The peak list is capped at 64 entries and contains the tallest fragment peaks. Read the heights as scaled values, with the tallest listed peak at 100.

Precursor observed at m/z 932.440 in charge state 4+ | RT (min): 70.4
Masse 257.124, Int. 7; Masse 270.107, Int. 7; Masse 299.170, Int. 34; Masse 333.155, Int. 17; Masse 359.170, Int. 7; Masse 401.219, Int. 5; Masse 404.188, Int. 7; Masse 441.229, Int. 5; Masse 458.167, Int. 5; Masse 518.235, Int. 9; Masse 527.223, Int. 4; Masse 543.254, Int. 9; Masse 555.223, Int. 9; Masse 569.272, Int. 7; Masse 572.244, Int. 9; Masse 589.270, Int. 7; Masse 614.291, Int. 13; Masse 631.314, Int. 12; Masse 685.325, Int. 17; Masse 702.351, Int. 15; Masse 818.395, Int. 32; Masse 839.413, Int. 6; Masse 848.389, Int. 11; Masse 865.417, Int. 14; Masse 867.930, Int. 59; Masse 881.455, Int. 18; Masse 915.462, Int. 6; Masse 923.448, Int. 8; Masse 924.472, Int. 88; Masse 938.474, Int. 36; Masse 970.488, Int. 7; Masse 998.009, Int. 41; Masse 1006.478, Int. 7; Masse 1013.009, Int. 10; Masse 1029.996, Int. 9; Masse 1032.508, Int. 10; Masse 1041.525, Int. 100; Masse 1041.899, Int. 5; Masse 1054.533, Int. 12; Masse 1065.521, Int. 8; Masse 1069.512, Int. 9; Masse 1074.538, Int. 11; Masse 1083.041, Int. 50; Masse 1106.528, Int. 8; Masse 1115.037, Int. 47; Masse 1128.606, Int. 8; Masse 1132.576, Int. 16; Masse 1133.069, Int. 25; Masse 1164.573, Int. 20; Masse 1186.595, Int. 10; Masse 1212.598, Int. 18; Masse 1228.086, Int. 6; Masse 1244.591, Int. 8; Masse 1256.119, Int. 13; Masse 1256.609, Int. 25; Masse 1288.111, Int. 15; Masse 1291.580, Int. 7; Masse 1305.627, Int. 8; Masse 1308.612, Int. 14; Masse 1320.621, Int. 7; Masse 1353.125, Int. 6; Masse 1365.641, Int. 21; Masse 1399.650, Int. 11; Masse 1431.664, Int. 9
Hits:
* INAFNAAYGTESC(+57.02)VM(+15.99)SFIVNRPSNE(+57.02)PGFYLER | outside chance
* INAFNAAYGTESC(+57.02)VM(+15.99)SFIVNRPSNEPGFYLE(+57.02)R | outside chance
Localization is not certain.
Precursor neutral mass: 3725.731 Da
Annotated peaks under the best match:
257.124  internal-NAA
299.170  b3
333.155  internal-NAF
441.229  y7 2+
543.254  b5-NH3
614.291  b6-NH3
631.314  b6
685.325  b7-NH3
702.351  b7
818.395  y13 2+
848.389  b8-NH3
865.417  b8
867.930  y14 2+
881.455  y7
915.462  y15-H2O 2+
924.472  y15 2+
998.009  y16 2+
1032.508  y17-H2O 2+
1041.525  y17 2+
1083.041  y18-CH4SO 2+
1106.528  y18-NH3 2+
1115.037  y18 2+
1132.576  y19-CH4SO 2+
1133.069  y19-CH4SO 2+ isotope
1164.573  y19 2+
1212.598  y20-CH4SO 2+
1244.591  y20 2+
1288.111  y21 2+
1365.641  y11
1431.664  y24 2+

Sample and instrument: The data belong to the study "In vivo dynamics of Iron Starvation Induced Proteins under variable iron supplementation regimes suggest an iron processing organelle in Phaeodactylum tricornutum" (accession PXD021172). This sample is of Phaeodactylum tricornutum origin. Experimental condition: material: cells. Digestion was done with trypsin. The instrument was Q Exactive Plus.